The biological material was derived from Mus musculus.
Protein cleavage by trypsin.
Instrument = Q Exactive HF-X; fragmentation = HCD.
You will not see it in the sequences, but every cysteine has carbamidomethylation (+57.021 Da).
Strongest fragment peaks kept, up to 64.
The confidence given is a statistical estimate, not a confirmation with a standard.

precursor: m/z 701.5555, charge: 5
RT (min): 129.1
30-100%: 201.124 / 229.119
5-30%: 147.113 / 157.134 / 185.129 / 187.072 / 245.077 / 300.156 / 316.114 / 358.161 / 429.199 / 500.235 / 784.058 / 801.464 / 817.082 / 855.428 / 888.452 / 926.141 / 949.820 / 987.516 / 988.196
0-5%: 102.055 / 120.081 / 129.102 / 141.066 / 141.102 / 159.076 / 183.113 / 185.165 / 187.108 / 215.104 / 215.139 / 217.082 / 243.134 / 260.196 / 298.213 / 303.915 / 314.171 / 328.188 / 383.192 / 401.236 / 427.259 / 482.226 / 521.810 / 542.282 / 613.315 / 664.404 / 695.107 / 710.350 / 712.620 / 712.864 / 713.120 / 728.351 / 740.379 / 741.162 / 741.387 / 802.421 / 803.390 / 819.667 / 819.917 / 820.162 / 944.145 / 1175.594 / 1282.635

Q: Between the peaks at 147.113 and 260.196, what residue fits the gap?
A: Observed 113.083, residue mass 113.084, matched to leucine or isoleucine (L/I).

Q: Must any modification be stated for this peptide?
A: No, none.

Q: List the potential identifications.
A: DLADELALVDVMEDKLKGEMMDLQHGSLFLK 0.98

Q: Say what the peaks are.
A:
- E immonium, 102.055
- F immonium, 120.081
- y1-H2O, 129.102
- y1, 147.113
- internal LA-CO, 157.134
- internal AD-CO, 159.076
- internal LA, 185.129
- internal AD, 187.072
- internal VD-CO, 187.108
- a2, 201.124
- internal VD, 215.104
- internal EL-CO, 215.139
- internal DE-CO, 217.082
- b2, 229.119
- internal EL, 243.134
- internal DE, 245.077
- y2, 260.196
- internal LAL, 298.213
- b3, 300.156
- internal ELA, 314.171
- internal ADE, 316.114
- internal LVD, 328.188
- internal DEL, 358.161
- y7++, 401.236
- internal ELAL, 427.259
- internal LADE, 429.199
- y9++, 521.810
- y6, 664.404
- b7, 728.351
- y19+++, 740.379
- y20+++, 784.058
- y7, 801.464
- y14++, 803.390
- y21+++, 817.082
- y22+++, 855.428
- y23+++, 888.452
- y24+++, 926.141
- y25+++, 949.820
- y26+++, 987.516
- y20++, 1175.594
- y22++, 1282.635

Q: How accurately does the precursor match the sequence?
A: Compared with the calculated m/z (701.5552), the error amounts to +0.4 ppm.

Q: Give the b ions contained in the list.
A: b2, b3 and b7.

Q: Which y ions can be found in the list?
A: y1, y2, y6, y7, y9, y14, y19, y20, y21, y22, y23, y24, y25 and y26.